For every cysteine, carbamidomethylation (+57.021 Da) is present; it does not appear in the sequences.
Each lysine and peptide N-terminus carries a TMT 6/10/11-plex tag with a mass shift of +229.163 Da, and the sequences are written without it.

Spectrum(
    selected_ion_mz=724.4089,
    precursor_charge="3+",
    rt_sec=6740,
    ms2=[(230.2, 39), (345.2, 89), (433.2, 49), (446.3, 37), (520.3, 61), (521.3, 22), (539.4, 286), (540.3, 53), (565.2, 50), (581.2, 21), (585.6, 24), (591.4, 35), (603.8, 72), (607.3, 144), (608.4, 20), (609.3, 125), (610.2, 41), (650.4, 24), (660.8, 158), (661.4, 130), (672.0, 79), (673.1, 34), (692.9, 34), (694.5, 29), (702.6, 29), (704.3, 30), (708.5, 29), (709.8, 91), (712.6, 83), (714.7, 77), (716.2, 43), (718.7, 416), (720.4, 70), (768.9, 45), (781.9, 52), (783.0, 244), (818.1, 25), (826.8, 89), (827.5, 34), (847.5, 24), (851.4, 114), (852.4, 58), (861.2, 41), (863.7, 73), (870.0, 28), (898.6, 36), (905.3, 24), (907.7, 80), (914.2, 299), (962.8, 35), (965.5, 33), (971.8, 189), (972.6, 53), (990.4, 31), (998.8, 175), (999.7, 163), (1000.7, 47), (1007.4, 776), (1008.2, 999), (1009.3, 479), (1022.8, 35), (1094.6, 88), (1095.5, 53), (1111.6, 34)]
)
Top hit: DTYIENEKLSSGK, probability 99%
PTMs: only the fixed ones | Chemical formula: C87[13C]12H162N19[15N]3O31 | Calculated mass: 2170.2090 Da | Share of listed intensity explained: 39% | Bonds covered: 11 of 12 | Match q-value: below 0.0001 | Protein match: Dolichyl-diphosphooligosaccharide--protein glycosyltransferase subunit 1 (Rpn1, P07153) | Position in protein: 578-590 | Organism: Rattus norvegicus | Observed mass: 2170.205 Da | Stretches of unproven order: I4-E5
Ions assigned:
ion	m/z
b1	345.2
y2	433.2
b2	446.3
y3	520.3
y3+i	521.3
y6(2+)	539.4
a3	581.2
y4	607.3
y4+i	608.4
b3	609.3
b3+i	610.2
y8(2+)	660.8
b4-18	704.3
precursor-18(3+)	718.7
y5	720.4
y10(2+)	781.9
b9(2+)	783.0
b10(2+)	826.8
b5	851.4
b5+i	852.4
y11(2+)	863.7
b11(2+)	870.0
b12(2+)	898.6
y12(2+)	914.2
b6	965.5
b7	1094.6
b7+i	1095.5

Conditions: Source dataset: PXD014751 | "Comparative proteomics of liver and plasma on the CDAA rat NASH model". Sample species: Rattus norvegicus. Conditions of this sample: strain: Han Wistar (RjHan:WI); time: 12 weeks on diet; diet: CDAA and CSAA animals mixed in one TMT plex. The protein sample was treated with trypsin for digestion. Fragmentation: CID; instrument: Orbitrap Fusion Lumos. Expect fragment mass errors of up to 0.5 m/z.